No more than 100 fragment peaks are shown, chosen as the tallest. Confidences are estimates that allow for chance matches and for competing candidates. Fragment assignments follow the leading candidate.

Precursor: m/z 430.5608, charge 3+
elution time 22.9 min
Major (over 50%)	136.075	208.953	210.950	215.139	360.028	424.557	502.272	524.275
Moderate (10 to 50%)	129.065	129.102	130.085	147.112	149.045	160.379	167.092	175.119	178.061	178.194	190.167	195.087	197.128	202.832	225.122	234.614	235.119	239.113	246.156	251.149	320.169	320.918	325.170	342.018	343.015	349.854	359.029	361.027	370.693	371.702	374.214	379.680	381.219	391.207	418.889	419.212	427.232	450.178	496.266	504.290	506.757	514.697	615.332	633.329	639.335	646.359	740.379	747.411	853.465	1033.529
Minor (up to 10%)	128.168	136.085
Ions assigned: 175.12 y1+ | 246.16 y2+ | 374.21 y3+ | 502.27 y4+ | 639.34 y5+ | 320.17 y5++ | 740.38 y6+ | 370.69 y6++ | 853.47 y7+ | 427.23 y7++ | 524.28 y9++ | 349.85 y9+++ | 225.12 b2-H2O+ | 633.33 b6-H2O+ | 215.14 a2+ | 424.56 parent-H2O+++
Peptide candidates:
1. ELGHLTHQQAR, probability 99%
Modified residues: none
Molecular formula: C54H88N20O17
Error: -2.4 ppm
Intensity explained: 36%
Bond coverage: 8 of 10
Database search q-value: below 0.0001
Protein: Endoplasmic reticulum transmembrane helix translocase (ATP13A1, Q9HD20)
Protein positions: 692-702
Protein's organism: Homo sapiens
Neutral mass: 1288.661 Da
Residues whose order the peaks leave open: E1-L2, G3-H4

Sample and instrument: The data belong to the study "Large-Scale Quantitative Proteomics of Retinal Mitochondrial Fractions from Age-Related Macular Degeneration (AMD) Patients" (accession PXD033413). Biological source: Homo sapiens. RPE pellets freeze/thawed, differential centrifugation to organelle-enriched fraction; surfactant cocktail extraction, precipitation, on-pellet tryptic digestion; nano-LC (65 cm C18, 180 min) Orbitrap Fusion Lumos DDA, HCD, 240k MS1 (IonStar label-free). Protease used: trypsin. Instrument: Orbitrap Fusion Lumos.